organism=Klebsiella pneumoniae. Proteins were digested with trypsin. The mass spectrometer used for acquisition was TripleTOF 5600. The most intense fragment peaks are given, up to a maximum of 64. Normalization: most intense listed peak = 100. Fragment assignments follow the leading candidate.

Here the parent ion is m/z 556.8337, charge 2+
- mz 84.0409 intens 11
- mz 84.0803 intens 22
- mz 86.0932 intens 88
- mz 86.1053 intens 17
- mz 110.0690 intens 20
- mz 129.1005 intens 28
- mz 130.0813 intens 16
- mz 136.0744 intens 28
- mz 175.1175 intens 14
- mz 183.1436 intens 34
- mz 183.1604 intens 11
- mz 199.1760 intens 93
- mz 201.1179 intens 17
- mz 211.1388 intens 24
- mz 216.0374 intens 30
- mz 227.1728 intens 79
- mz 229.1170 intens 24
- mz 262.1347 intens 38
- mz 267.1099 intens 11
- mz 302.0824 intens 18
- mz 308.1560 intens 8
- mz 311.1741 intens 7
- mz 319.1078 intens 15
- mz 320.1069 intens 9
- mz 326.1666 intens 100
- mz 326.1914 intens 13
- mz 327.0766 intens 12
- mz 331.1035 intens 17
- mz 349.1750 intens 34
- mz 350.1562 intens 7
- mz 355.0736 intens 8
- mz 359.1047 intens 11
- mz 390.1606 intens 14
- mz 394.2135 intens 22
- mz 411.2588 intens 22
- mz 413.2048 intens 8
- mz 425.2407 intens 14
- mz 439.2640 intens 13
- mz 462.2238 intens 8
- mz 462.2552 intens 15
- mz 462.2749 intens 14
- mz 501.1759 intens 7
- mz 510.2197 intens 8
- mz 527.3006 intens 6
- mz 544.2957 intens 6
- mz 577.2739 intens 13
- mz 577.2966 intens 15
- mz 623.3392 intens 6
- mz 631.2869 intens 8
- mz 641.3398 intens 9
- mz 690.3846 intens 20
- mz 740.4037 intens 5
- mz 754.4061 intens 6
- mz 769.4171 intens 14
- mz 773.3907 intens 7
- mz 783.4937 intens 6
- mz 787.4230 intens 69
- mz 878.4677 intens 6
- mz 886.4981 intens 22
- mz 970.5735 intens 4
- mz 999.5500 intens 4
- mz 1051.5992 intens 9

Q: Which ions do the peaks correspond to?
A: 84.08 imm(K-NH3); 129.10 y1-H2O; 227.17 b2; 262.13 y2; 349.18 y3; 394.21 y7²⁺; 425.24 int(VPID); 462.26 y4; 577.27 y5; 769.42 y7-H2O; 787.42 y7; 886.50 y8

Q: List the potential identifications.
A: ILVPIDISDK 99%

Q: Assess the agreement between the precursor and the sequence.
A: Expected m/z 556.8317; deviation +3.6 ppm.

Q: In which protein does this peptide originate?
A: Universal stress protein F (uspF, A0A377WHB3), residues 5 to 14.

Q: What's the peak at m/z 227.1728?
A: Peak m/z 227.1728 -> b2: the first 2 residues (IL), charge 1+.